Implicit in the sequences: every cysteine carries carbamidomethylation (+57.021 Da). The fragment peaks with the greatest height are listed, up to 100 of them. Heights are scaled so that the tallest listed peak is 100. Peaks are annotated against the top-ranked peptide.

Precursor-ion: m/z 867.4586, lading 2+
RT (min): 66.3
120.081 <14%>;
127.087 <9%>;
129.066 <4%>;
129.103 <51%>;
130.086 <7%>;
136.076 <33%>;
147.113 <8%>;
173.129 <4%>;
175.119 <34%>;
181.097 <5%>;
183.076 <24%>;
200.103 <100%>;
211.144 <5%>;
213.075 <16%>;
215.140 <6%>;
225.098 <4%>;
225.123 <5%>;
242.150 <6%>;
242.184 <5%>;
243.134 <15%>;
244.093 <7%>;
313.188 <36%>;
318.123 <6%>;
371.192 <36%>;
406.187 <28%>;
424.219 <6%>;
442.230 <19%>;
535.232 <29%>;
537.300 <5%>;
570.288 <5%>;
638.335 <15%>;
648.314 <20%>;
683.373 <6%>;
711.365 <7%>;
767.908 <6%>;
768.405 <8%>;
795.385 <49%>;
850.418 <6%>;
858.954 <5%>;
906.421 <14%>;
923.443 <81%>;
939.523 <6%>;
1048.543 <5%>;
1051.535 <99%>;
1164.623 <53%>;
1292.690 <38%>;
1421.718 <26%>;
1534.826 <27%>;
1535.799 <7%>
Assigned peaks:
175.119 → y1
406.187 → y3
535.232 → y4
648.314 → y5
795.385 → y6
923.443 → y7
1051.535 → y8
1164.623 → y9
1292.690 → y10
1421.718 → y11
711.365 → y11++
767.908 → y12++
200.103 → b2
313.188 → b3
442.230 → b4
570.288 → b5
683.373 → b6
939.523 → b8
318.123 → y2-NH3
906.421 → y7-NH3
638.335 → y10-NH3++
183.076 → b2-NH3
424.219 → b4-H2O
215.140 → int(LE-CO)
225.123 → int(LE-H2O)
242.150 → int(QL)
243.134 → int(LE)
371.192 → int(QLE)
120.081 → imm(F)
768.405 → y12++ 13C
Possible peptides:
* AQLEQLKQFIEACR (prob. 99%)
Modifications: only the fixed ones | Formula: C75H124N22O23S | Calculated mass: 1732.8930 Da | Explained intensity: 79% | Bond coverage: 11 of 13 | Source protein: Hsp70-interacting protein N-terminal domain-containing protein (DPMN_115485, A0A9D4QTE1) | Residues: 7-20 | Order not shown by the fragments: A1-Q2, A12-C13

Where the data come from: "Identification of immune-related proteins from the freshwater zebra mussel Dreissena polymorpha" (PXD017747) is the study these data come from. Sample: Dreissena polymorpha. Proteolysis: trypsin. MS used: Q Exactive HF.